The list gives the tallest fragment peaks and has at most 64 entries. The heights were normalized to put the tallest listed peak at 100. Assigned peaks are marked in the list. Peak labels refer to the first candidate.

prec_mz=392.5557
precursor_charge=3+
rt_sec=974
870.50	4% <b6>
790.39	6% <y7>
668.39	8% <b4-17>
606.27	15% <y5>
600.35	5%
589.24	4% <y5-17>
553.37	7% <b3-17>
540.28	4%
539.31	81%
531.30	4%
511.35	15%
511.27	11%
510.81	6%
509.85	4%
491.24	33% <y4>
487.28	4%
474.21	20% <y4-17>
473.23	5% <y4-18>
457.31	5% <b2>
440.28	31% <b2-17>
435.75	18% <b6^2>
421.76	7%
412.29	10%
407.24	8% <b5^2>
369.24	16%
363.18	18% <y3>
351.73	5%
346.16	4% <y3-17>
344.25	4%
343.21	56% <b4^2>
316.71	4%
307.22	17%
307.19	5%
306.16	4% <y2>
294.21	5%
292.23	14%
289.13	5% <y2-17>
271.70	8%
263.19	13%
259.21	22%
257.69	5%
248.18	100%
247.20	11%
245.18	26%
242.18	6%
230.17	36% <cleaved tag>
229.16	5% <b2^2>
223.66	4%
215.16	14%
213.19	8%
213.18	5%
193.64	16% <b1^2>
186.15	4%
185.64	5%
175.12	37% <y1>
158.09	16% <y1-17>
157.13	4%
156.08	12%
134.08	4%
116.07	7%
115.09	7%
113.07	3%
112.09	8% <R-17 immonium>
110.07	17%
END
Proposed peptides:
1) (tmt)-RAIDQGMR 99%
Mods: a TMT 6/10/11-plex tag on the N-terminus; Mass error: +0.8 ppm; Share of listed intensity explained: 42%; Bonds covered: 7 of 7; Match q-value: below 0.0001; Protein match: Small ribosomal subunit protein uS11 (rpsK, Q31L29); Protein positions: 74-81; Observed mass: 1174.645 Da; Residues whose order the peaks leave open: none

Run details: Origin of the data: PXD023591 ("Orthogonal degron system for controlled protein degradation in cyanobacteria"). The biological source of the sample is Synechococcus elongatus PCC 7942 = FACHB-805. Conditions of this sample: strain: PCC 7942; method: TMT labelling, nanoLC-MS/MS Q Exactive HF-X, HCD DDA; mixed conditions: uninduced, 2 h induced, 4 h induced degron system (3 replicates each). Peptides were produced with trypsin as the protease.